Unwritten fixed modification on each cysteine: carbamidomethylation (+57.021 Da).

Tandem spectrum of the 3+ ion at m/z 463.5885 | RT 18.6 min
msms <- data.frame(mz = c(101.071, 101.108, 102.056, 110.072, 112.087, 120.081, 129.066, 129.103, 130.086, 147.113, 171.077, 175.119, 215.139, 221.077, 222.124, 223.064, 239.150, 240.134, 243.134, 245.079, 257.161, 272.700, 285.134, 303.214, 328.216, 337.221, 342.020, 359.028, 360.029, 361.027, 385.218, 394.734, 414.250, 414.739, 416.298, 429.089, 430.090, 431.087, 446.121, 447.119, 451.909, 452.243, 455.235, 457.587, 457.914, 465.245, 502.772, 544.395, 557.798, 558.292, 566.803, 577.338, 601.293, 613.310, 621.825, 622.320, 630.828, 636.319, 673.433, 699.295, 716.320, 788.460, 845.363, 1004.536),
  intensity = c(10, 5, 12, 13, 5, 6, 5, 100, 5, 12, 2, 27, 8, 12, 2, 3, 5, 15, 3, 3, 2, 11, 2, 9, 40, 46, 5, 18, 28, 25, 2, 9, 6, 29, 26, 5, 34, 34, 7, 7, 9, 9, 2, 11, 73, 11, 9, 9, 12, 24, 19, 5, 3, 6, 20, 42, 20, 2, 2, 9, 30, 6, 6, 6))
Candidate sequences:
- KQQSEDEKLKR | high, 99%
Modified residues: none; Elemental formula: C57H101N19O21; Calculated monoisotopic mass: 1387.7419 Da; Mass error: +1.2 ppm; Intensity explained: 56%; Protein: Ubiquitin carboxyl-terminal hydrolase 19 (USP19, O94966); Location: 797-807; Taxon: Homo sapiens
Peak assignments: p-NH3 3+ 457.914; y5 2+ 337.221; y10-NH3 2+ 622.320; y5-H2O 2+ 328.216; b6 716.320; y1 175.119; y3 416.298; y9-NH3 2+ 558.292; y10-H2O 2+ 621.825; y10 2+ 630.828; y9 2+ 566.803; b2-NH3 240.134; imm E 102.056; y9-H2O 2+ 557.798; p-H2O 3+ 457.587; y4 2+ 272.700; imm Q 101.071; y4 544.395; b6-NH3 699.295; y2 303.214; y6 2+ 394.734; y8 2+ 502.772; y8 1004.536; y6 788.460; b7 845.363; a1 101.108; b2-H2O 239.150; imm R-NH3 112.087; b5 601.293; internal ED 245.079; y5 673.433; b3 385.218; b2 257.161

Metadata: Species: Homo sapiens. Conditions of this sample: material: glioblastoma cell line cells. The fragmentation method was HCD.